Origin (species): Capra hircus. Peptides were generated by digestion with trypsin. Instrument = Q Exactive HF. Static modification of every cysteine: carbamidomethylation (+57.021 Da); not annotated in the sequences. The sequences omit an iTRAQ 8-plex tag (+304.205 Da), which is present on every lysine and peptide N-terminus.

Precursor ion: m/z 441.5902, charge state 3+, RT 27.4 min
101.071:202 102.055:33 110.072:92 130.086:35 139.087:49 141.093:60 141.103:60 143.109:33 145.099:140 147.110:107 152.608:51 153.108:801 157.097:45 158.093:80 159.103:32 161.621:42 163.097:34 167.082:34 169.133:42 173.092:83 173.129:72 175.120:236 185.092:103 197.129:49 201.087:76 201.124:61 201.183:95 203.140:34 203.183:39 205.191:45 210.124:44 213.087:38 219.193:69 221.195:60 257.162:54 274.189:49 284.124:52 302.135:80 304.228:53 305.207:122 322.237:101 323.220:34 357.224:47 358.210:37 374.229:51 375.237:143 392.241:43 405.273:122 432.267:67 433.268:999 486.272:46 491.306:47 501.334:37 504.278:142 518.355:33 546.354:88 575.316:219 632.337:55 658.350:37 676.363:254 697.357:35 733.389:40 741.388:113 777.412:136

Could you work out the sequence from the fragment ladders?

The precursor m/z of 441.5902 at charge 3+ translates to a neutral mass of 1321.749 Da.

From a start of water plus a proton (19.018), the y ions read from the C-terminal end:
y1 175.120: +156.102 = R
y2 274.189: +99.069 = V
y3 375.237: +101.048 = T
y4 504.278: +129.041 = E
y5 575.316: +71.038 = A
y6 676.363: +101.047 = T
y7 777.412: +101.049 = T
From the final y ion to the whole peptide (MH+): 545.34 = a gap that could be L/I + Q, after taking off the terminal +304.21

b ladder from the N-terminus, baseline proton = 1.007:
b1 433.268: +432.261 = Q with the terminal +304.21
b2 546.354: +113.086 = L/I

QITTAETVR matches; calculated mass 1321.751 Da. The ladders do not distinguish L from I.

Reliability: secure
Fragment annotation: 433.268 -> b1, 676.363 -> y6, 175.120 -> y1, 575.316 -> y5, 101.071 -> Q immonium, 375.237 -> y3, 504.278 -> y4, 145.099 -> int. TA-CO, 777.412 -> y7, 405.273 -> a1, 546.354 -> b2, 173.092 -> int. TA, 302.135 -> int. TAE, 158.093 -> y1-NH3, 201.087 -> int. AE, 173.129 -> int. TV-CO, 201.124 -> int. TV, 257.162 -> y2-NH3, 284.124 -> int. TAE-H2O, 274.189 -> y2, 357.224 -> y3-H2O, 486.272 -> y4-H2O, 358.210 -> y3-NH3, 658.350 -> y6-H2O, 518.355 -> a2, 102.055 -> E immonium